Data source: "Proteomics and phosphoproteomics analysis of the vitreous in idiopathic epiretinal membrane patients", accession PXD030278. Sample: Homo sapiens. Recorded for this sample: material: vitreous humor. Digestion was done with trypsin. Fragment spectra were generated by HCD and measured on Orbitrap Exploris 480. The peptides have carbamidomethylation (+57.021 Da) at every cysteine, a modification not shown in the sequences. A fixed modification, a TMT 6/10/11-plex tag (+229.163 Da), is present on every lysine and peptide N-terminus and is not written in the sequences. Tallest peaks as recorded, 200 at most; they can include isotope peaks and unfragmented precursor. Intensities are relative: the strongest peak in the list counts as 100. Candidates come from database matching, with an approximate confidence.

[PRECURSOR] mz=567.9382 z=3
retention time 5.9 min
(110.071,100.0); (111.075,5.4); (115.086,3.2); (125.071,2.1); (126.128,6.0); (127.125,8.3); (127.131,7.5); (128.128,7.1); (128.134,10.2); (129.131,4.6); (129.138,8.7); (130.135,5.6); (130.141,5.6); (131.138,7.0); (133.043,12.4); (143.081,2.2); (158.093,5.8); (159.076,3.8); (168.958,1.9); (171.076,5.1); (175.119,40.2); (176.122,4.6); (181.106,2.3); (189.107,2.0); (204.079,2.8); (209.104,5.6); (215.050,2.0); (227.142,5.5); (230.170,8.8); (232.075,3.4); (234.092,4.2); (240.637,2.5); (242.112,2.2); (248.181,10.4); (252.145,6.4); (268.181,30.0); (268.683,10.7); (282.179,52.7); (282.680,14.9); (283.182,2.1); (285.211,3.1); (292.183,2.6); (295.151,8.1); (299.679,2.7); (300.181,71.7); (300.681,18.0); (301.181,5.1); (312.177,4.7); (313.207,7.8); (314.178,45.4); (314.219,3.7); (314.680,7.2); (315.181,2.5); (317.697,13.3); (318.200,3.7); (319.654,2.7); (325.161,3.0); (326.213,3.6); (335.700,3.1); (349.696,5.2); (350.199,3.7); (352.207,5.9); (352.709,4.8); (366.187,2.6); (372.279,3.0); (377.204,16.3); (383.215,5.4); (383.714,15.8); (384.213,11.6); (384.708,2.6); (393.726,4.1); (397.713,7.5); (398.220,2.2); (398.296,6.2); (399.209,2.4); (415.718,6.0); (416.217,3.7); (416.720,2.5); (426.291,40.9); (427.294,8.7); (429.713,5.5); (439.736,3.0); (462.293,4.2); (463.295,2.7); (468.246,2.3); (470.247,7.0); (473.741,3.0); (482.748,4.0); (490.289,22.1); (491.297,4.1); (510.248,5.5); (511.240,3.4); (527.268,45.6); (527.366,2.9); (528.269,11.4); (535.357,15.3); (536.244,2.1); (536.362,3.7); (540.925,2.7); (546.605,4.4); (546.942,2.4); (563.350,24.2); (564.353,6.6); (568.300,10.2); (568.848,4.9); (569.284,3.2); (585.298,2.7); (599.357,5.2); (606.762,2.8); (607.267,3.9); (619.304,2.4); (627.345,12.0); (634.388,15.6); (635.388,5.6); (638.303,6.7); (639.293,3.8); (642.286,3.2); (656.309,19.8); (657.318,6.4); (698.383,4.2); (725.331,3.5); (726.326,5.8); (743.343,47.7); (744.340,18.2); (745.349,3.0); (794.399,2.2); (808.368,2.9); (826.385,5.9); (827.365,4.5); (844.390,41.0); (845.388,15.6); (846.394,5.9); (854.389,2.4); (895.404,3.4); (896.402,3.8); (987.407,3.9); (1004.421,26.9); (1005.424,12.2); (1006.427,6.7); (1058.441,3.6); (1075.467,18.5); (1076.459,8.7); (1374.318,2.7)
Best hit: M[+15.9949]LHACTSEGSAHR
ID confidence: high, 99%
Lower-ranked matches: nothing close
Modifications: oxidation on M1 | Calculated monoisotopic mass: 1700.7926 Da | Intensity explained: 63% | Bonds covered: 12 of 12 | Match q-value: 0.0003 | From protein: Hepatocyte growth factor activator serine protease (HGFAC, Q04756) | Protein positions: 118-130 | Organism: Homo sapiens | Measured neutral mass: 1700.793 Da | Order taken from the database: none
Identified fragments: imm. H (110.071), imm. H 13C (111.075), tag reporter (126.128), tag reporter (127.125), tag reporter (127.131), tag reporter (128.128), tag reporter (128.134), tag reporter (129.131), tag reporter (129.138), tag reporter (130.135), tag reporter (130.141), tag reporter (131.138), imm. C(cam) (133.043), y1-17 (158.093), internal SA (159.076), y1 (175.119), y1 13C (176.122), internal HA-28 (181.106), internal AC-28 (204.079), internal HA (209.104), whole tag (230.170), internal AC (232.075), y2-17 (295.151), y2 (312.177), b3^2+ (314.178), b3^2+ 13C (314.680), b3^2+ 13C2 (315.181), y6-18^2+ (319.654), b4^2+ (349.696), b4^2+ 13C (350.199), y3-17 (366.187), b1 (377.204), y3 (383.215), b2-64 (426.291), b2-64 13C (427.294), b5^2+ (429.713), a2 (462.293), a2 13C (463.295), y4 (470.247), b2 (490.289), y5 (527.268), y5 13C (528.269), precursor-64^3+ (546.605), precursor-64^3+ 13C (546.942), b3-64 (563.350), b3-64 13C (564.353), a3 (599.357), y11^2+ (606.762), y11^2+ 13C (607.267), b3 (627.345), b4-64 (634.388), b4-64 13C (635.388), y6-18 (638.303), y6 (656.309), y6 13C (657.318), b4 (698.383), y7-18 (725.331), y7 (743.343), y7 13C (744.340), y7 13C2 (745.349), y8-18 (826.385), y8-17 (827.365), y8 (844.390), y8 13C (845.388), y8 13C2 (846.394), y9 (1004.421), y9 13C (1005.424), y9 13C2 (1006.427), y10-17 (1058.441), y10 (1075.467)